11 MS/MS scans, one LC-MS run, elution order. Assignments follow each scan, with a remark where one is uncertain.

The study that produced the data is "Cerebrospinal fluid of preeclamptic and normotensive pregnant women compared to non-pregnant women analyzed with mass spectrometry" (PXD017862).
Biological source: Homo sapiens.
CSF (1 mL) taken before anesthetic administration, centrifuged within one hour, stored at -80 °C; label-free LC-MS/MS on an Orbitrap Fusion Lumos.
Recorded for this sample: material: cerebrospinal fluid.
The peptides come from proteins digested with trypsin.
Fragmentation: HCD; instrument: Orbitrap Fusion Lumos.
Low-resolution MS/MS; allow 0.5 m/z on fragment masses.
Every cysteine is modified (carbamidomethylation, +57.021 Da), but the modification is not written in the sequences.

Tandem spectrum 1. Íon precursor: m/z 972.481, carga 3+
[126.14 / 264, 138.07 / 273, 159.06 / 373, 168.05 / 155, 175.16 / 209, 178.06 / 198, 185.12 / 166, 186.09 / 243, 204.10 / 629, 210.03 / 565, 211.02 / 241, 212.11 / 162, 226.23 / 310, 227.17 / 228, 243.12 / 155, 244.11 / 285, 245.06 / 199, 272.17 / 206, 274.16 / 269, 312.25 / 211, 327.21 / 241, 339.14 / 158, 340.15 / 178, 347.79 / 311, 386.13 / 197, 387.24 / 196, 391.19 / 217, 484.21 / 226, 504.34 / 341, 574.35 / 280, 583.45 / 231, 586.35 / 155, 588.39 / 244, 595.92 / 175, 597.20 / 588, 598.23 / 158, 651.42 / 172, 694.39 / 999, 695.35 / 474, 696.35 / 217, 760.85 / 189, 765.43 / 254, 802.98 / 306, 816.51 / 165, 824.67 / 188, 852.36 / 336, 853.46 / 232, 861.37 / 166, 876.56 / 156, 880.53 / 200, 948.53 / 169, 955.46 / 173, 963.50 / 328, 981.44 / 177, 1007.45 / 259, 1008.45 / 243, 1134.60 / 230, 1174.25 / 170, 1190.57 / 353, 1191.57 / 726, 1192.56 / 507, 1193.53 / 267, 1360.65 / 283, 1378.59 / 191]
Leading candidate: ANGNPKPTVQWMVN[Deamidated]GEPLQSAPPNPNR isolated at M+1
Certainty: fair
Other candidates: ANGNPKPTVQWMVNGEPLQ[Deamidated]SAPPNPNR isolated at M+1 [speculative]
Fragment ions for the leading candidate: {"175.16": "y1+", "386.13": "y3+", "597.20": "y5+", "694.39": "y6+", "347.79": "y6++", "765.43": "y7+", "852.36": "y8+", "1190.57": "y11+", "595.92": "y11++", "948.53": "y26+++", "186.09": "b2+", "243.12": "b3+", "391.19": "b8++", "1007.45": "b10+", "504.34": "b10++", "168.05": "b2-H2O+", "760.85": "b14-H2O++", "340.15": "b7++ or b4-NH3+", "861.37": "y16++ or b9-H2O+", "159.06": "imm. W", "598.23": "y5+ M+1", "695.35": "y6+ M+1", "853.46": "y8+ M+1"}

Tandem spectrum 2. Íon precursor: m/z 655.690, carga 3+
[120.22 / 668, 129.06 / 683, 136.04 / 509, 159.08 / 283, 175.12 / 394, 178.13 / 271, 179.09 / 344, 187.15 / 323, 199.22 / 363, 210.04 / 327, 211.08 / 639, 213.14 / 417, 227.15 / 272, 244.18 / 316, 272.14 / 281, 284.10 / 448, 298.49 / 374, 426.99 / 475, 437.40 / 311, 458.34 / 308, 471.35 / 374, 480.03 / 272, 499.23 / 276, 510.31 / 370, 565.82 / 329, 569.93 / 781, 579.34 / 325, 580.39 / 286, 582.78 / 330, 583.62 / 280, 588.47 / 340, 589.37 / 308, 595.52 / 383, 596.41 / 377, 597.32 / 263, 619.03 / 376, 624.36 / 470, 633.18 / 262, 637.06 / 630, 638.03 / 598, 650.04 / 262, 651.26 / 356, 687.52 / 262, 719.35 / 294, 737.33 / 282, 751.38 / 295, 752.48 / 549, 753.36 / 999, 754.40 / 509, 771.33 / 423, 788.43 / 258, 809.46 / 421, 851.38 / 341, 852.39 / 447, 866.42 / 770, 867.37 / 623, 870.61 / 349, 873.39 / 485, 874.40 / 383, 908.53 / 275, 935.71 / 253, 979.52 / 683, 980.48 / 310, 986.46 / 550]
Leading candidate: KLFNGQQGIIIQ[Deamidated]NFSTR
Certainty: good
Elemental formula: C88H141N25O26
Matched intensity: 28%
Bond coverage: 7 of 16
Residues the ladder does not order: K1-G8, F14-T16
Fragment ions: {"175.12": "y1+", "510.31": "y4+", "624.36": "y5+", "753.36": "y6+", "866.42": "y7+", "979.52": "y8+", "873.39": "b8+", "437.40": "b8++", "986.46": "b9+", "719.35": "b13-H2O++", "788.43": "a7+", "650.04": "precursor-H2O+++", "120.22": "imm. F", "754.40": "y6+ M+1", "980.48": "y8+ M+1"}

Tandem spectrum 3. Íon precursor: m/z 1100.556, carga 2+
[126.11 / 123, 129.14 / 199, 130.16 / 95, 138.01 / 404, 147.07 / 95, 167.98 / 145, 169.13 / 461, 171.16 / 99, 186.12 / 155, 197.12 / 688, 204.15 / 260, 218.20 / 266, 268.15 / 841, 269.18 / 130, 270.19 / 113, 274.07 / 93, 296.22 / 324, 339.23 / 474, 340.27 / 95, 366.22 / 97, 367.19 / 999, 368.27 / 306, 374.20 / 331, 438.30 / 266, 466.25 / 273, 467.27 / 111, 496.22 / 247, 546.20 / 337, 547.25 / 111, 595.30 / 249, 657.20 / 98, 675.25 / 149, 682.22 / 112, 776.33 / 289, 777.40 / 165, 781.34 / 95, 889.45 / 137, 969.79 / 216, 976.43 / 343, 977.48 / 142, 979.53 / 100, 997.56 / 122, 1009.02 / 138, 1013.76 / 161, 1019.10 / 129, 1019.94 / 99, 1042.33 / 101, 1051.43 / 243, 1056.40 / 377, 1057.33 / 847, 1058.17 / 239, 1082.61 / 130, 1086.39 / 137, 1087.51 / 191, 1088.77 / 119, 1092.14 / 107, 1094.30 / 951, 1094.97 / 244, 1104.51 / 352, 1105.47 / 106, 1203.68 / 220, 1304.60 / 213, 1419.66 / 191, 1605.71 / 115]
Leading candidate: VPVAVQ[Deamidated]GEDTVQSLTQ[Deamidated]GDGVAK
Certainty: firm
Elemental formula: C93H154N24O37
Matched intensity: 61%
Bond coverage: 18 of 21
Residues the ladder does not order: G7-E8, G17-D18, G19-V20
Fragment ions: {"147.07": "y1+", "218.20": "y2+", "374.20": "y4+", "546.20": "y6+", "675.25": "y7+", "776.33": "y8+", "889.45": "y9+", "976.43": "y10+", "1104.51": "y11+", "1203.68": "y12+", "1304.60": "y13+", "1419.66": "y14+", "1605.71": "y16+", "1051.43": "y21++", "197.12": "b2+", "296.22": "b3+", "367.19": "b4+", "466.25": "b5+", "595.30": "b6+", "781.34": "b8+", "997.56": "b10+", "129.14": "y1-H2O+", "657.20": "y7-H2O+", "1087.51": "y11-NH3+", "979.53": "b10-H2O+", "169.13": "a2+", "268.15": "a3+", "339.23": "a4+", "438.30": "a5+", "368.27": "b4+ M+1", "467.27": "b5+ M+1", "547.25": "y6+ M+1", "777.40": "y8+ M+1", "977.48": "y10+ M+1", "1105.47": "y11+ M+1"}

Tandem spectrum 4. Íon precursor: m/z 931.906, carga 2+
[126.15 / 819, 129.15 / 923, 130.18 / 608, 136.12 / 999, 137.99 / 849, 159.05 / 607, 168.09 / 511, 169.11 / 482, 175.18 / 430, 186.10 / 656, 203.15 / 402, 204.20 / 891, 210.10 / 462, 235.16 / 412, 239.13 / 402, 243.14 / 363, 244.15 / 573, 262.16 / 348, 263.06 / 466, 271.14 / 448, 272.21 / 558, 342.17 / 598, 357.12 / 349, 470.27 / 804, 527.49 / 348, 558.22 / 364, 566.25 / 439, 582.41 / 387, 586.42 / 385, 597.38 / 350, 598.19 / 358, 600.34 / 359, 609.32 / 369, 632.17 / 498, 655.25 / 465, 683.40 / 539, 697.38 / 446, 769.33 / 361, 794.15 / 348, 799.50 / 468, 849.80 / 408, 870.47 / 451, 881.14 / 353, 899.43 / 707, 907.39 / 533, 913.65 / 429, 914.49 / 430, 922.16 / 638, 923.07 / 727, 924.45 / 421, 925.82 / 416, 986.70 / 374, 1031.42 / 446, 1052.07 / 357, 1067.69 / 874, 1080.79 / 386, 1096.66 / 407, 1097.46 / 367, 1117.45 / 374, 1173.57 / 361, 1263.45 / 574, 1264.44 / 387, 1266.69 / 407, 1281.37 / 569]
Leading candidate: AAQAQGQSCEYSLMVGY
Certainty: firm
Elemental formula: C78H119N21O28S2
Matched intensity: 19%
Bond coverage: 7 of 16
Residues the ladder does not order: A1-Q3, G6-Q7, S8-E10, Y11-S12, L13-V15, G16-Y17
Fragment ions: {"239.13": "y2+", "582.41": "y5+", "271.14": "b3+", "342.17": "b4+", "470.27": "b5+", "655.25": "b7+", "1031.42": "b10+", "1281.37": "b12+", "243.14": "a3+", "923.07": "precursor-H2O++", "136.12": "imm. Y"}

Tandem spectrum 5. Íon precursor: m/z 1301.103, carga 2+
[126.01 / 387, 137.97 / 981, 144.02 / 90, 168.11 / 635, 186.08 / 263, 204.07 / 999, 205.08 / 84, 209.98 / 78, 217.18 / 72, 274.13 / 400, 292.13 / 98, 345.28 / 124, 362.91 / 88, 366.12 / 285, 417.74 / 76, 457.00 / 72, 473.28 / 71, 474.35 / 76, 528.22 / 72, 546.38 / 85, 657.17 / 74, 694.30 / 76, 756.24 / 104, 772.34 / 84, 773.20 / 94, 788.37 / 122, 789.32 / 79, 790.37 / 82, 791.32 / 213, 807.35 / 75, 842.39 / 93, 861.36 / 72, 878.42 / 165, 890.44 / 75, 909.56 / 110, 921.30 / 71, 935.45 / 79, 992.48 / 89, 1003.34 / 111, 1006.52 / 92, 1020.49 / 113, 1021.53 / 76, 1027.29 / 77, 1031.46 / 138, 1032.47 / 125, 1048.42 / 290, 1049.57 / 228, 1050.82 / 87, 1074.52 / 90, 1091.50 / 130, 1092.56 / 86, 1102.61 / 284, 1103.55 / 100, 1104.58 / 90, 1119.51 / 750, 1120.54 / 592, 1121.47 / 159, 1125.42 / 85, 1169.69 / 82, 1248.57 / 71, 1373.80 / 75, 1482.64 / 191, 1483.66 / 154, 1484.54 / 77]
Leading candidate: KLSENTDFLAPGVSSFTDSNQQES
Certainty: good
Elemental formula: C110H169N29O44
Matched intensity: 35%
Bond coverage: 7 of 23
Residues the ladder does not order: K1-D7, P11-T17, D18-Q21, Q22-E23
Fragment ions: {"362.91": "y3+", "807.35": "y7+", "1482.64": "y14+", "788.37": "b7+", "935.45": "b8+", "1048.42": "b9+", "1119.51": "b10+", "1248.57": "b23++", "217.18": "y2-H2O+", "473.28": "y4-H2O+", "474.35": "y4-NH3+", "790.37": "y7-NH3+", "890.44": "y8-H2O+", "1125.42": "y10-NH3+", "1031.46": "b9-NH3+", "1102.61": "b10-NH3+", "1020.49": "a9+", "1091.50": "a10+", "1049.57": "b9+ M+1", "1103.55": "b10-NH3+ M+1", "1120.54": "b10+ M+1", "1483.66": "y14+ M+1"}

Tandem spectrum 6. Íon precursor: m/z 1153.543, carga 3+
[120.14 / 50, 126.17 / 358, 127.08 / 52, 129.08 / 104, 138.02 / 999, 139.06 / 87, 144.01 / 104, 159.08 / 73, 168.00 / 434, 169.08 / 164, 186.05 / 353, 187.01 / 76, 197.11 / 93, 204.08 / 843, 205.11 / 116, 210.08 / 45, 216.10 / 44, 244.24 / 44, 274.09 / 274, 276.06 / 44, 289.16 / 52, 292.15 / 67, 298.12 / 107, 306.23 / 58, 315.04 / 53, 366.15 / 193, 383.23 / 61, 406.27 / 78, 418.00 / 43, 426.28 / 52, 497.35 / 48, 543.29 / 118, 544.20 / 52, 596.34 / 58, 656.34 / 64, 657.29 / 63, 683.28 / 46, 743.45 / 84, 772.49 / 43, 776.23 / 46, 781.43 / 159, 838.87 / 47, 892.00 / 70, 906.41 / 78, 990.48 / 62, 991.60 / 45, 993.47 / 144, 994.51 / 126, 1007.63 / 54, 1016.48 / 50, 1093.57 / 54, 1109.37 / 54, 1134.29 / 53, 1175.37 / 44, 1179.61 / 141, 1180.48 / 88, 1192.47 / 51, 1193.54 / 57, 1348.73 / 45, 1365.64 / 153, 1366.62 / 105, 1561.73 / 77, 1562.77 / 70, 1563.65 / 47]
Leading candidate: WFKN[Deamidated]GNELSDFQTNVDPVGESVSYSIHSTAK isolated at M+1
Certainty: fair
Other candidates: WFKN[Deamidated]GNELSDFQ[Deamidated]TNVDPVGESVSYSIHSTAK [speculative]
A deamidated peptide is hard to tell from a heavier isotope of the unmodified one.
Fragment ions for the leading candidate: {"406.27": "y4+", "204.08": "y4++", "543.29": "y5+", "656.34": "y6+", "743.45": "y7+", "906.41": "y8+", "993.47": "y9+", "497.35": "y9++", "1179.61": "y11+", "1365.64": "y13+", "683.28": "y13++", "781.43": "y15++", "838.87": "y16++", "168.00": "b2++", "289.16": "b4++", "990.48": "b8+", "1192.47": "b10+", "129.08": "y1-H2O+", "1348.73": "y13-NH3+", "772.49": "y15-H2O++", "306.23": "a2+", "120.14": "imm. F", "544.20": "y5+ M+1", "991.60": "b8+ M+1", "1180.48": "y11+ M+1", "1366.62": "y13+ M+1"}

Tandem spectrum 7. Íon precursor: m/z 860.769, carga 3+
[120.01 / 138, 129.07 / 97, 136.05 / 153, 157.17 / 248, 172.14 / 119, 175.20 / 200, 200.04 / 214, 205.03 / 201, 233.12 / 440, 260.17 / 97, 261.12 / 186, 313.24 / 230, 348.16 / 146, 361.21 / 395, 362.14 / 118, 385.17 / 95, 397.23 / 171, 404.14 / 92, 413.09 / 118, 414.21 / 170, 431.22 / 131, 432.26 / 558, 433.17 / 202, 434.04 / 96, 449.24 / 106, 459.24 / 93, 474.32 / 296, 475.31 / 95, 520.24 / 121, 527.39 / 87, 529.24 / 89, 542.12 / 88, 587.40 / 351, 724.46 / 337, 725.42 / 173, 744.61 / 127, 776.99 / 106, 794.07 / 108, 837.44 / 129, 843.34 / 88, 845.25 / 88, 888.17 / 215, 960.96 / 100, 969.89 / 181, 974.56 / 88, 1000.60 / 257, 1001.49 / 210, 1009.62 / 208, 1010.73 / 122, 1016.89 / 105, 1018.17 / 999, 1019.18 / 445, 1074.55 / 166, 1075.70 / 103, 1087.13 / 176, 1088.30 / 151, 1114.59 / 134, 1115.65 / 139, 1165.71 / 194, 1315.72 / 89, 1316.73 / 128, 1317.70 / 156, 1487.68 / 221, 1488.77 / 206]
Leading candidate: TMQALPYSTVGNSNN[Deamidated]YLHLSVLR isolated at M+1
Certainty: good
Elemental formula: C113H179N31O36S
Matched intensity: 57%
Bond coverage: 16 of 22
Residues the ladder does not order: T1-M2, S8-T9, G11-N12, S13-N14, S20-L22
Fragment ions: {"175.20": "y1+", "474.32": "y4+", "587.40": "y5+", "724.46": "y6+", "837.44": "y7+", "1000.60": "y8+", "1115.65": "y9+", "1316.73": "y11+", "1487.68": "y13+", "744.61": "y13++", "794.07": "y14++", "888.17": "y16++", "969.89": "y17++", "1018.17": "y18++", "233.12": "b2+", "361.21": "b3+", "432.26": "b4+", "157.17": "y1-H2O+", "414.21": "b4-H2O+", "205.03": "a2+", "1074.55": "y19++ or b10-H2O+", "136.05": "imm. Y", "362.14": "b3+ M+1", "433.17": "b4+ M+1", "475.31": "y4+ M+1", "725.42": "y6+ M+1", "1488.77": "y13+ M+1"}

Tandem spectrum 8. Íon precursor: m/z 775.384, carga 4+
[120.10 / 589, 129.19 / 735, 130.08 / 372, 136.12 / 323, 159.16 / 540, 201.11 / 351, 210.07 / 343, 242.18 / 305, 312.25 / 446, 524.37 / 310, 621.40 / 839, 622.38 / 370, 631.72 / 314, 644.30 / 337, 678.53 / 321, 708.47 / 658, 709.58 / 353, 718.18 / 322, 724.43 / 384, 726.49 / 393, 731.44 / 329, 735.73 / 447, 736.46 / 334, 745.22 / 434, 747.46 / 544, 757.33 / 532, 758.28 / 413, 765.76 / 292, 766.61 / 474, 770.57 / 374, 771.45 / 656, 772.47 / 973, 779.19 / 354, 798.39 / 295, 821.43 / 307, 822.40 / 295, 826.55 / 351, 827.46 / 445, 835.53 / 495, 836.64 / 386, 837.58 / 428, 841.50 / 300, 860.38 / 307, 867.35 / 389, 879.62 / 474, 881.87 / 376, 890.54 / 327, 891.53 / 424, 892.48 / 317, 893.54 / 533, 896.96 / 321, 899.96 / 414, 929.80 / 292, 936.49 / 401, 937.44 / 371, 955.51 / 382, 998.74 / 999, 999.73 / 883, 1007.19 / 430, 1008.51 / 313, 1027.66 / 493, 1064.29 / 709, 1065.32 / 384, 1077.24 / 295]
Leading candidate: LQETSNWLLSQQ[Deamidated]QADGSFQDLSPVIHR
Certainty: tentative
Other candidates: LQETSN[Deamidated]WLLSQQQADGSFQDLSPVIHR [speculative]; LQETSNWLLSQQQ[Deamidated]ADGSFQDLSPVIHR [speculative]; LQETSNWLLSQQQADGSFQ[Deamidated]DLSPVIHR [speculative]
The peaks do not settle the modification site.
Fragment ions for the leading candidate: {"312.25": "y2+", "524.37": "y4+", "621.40": "y5+", "708.47": "y6+", "821.43": "y7+", "936.49": "y8+", "835.53": "y15++", "899.96": "y16++", "1064.29": "y19++", "242.18": "b2+", "120.10": "imm. F", "159.16": "imm. W", "622.38": "y5+ M+1", "709.58": "y6+ M+1"}

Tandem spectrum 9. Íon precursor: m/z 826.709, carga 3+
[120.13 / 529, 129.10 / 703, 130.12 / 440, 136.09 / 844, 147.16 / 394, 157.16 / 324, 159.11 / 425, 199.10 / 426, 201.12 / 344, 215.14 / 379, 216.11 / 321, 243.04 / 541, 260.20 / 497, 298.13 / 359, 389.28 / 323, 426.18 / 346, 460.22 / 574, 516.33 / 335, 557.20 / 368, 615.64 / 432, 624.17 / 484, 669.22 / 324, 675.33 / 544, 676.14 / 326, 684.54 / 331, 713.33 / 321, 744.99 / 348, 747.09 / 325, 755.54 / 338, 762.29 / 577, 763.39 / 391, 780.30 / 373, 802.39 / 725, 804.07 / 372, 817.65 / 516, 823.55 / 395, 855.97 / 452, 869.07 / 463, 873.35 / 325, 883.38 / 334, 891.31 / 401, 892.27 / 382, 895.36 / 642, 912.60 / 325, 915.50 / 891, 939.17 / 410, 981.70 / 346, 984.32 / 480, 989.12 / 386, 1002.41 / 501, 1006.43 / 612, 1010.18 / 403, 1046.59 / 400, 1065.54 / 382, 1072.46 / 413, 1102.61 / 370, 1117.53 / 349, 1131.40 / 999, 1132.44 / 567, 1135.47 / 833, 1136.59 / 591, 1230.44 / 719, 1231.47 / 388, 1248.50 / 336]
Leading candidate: HSGFEDELSEVLEN[Deamidated]Q[Deamidated]SSQAELK
Certainty: tentative
Other candidates: HSGFEDELSEVLEN[Deamidated]QSSQ[Deamidated]AELK [tentative]; HSGFEDELSEVLENQ[Deamidated]SSQ[Deamidated]AELK [speculative]
The peaks do not settle the modification site.
Fragment ions for the leading candidate: {"147.16": "y1+", "260.20": "y2+", "389.28": "y3+", "460.22": "y4+", "675.33": "y6+", "762.29": "y7+", "891.31": "y8+", "1006.43": "y9+", "1135.47": "y10+", "1248.50": "y11+", "215.14": "b4++", "1002.41": "b9+", "1131.40": "b10+", "1230.44": "b11+", "615.64": "b11++", "1010.18": "b18++", "129.10": "y1-H2O+", "120.13": "imm. F", "1132.44": "b10+ M+1", "1136.59": "y10+ M+1", "1231.47": "b11+ M+1"}

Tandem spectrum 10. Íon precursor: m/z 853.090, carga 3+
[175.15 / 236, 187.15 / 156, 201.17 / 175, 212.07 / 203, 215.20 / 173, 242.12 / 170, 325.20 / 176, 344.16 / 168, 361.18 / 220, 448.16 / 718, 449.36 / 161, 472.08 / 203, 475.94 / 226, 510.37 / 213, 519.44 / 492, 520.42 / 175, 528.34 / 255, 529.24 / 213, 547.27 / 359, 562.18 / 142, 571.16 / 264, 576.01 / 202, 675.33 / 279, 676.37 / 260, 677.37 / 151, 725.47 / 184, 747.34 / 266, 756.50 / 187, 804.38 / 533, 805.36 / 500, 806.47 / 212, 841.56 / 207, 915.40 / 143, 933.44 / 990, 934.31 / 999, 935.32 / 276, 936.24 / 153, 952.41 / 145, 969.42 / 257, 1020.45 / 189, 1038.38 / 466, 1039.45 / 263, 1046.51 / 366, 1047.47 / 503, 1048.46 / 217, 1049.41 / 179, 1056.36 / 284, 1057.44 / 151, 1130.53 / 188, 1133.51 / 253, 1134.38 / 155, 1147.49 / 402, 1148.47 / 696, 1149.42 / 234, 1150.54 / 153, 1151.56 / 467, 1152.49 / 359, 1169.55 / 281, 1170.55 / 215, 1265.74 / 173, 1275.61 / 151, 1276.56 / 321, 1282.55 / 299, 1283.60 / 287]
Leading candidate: Q[Deamidated]ALNEHFQSILQTLEEQVSGER
Certainty: fair
Other candidates: QALN[Deamidated]EHFQSILQTLEEQVSGER [speculative]
The peaks do not settle the modification site.
Fragment ions for the leading candidate: {"175.15": "y1+", "361.18": "y3+", "448.16": "y4+", "547.27": "y5+", "675.33": "y6+", "804.38": "y7+", "933.44": "y8+", "1046.51": "y9+", "1147.49": "y10+", "1275.61": "y11+", "201.17": "b2+", "969.42": "b8+", "1169.55": "b10+", "1282.55": "b11+", "756.50": "b13++", "344.16": "y3-NH3+", "915.40": "y8-H2O+", "1130.53": "y10-NH3+", "952.41": "b8-NH3+", "1038.38": "b9-H2O+", "1151.56": "b10-H2O+", "747.34": "b13-H2O++", "1152.49": "b10-H2O+ M+1", "1170.55": "b10+ M+1", "1283.60": "b11+ M+1"}

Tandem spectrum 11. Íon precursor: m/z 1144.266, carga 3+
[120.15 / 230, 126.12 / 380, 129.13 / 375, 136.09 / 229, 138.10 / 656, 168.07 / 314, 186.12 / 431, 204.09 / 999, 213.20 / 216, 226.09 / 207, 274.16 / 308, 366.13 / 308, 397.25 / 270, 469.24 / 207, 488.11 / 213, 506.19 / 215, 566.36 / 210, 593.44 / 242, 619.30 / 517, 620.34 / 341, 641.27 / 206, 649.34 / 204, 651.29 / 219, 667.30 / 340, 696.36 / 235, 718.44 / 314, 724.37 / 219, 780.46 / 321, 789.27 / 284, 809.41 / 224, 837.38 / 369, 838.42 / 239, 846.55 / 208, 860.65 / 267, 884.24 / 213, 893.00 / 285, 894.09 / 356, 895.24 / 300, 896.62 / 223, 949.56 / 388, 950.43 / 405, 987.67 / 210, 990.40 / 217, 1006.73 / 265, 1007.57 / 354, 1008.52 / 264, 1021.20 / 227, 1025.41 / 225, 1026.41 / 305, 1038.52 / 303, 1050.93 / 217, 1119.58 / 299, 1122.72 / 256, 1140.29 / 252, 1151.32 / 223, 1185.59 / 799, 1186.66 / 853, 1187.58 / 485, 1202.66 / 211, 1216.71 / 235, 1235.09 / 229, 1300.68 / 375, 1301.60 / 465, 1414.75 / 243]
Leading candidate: FVYQ[Deamidated]QIGLGPIEEDTILVIDPNNAAVLQSSGK isolated at M+1
Certainty: fair
Other candidates: FVYQQ[Deamidated]IGLGPIEEDTILVIDPNN[Deamidated]AAVLQSSGK [speculative]
Fragment ions for the leading candidate: {"204.09": "y2+", "506.19": "y5+", "619.30": "y6+", "718.44": "y7+", "1185.59": "y12+", "593.44": "y12++", "1300.68": "y13+", "651.29": "y13++", "667.30": "b5+", "780.46": "b6+", "837.38": "b7+", "1007.57": "b9+", "846.55": "b15++", "129.13": "y1-H2O+", "186.12": "y2-H2O+", "274.16": "y3-NH3+", "649.34": "b5-H2O+", "990.40": "b9-NH3+", "894.09": "b16-H2O++", "809.41": "a7+", "950.43": "b8+ or b17-H2O++", "120.15": "imm. F", "136.09": "imm. Y", "838.42": "b7+ M+1", "1008.52": "b9+ M+1"}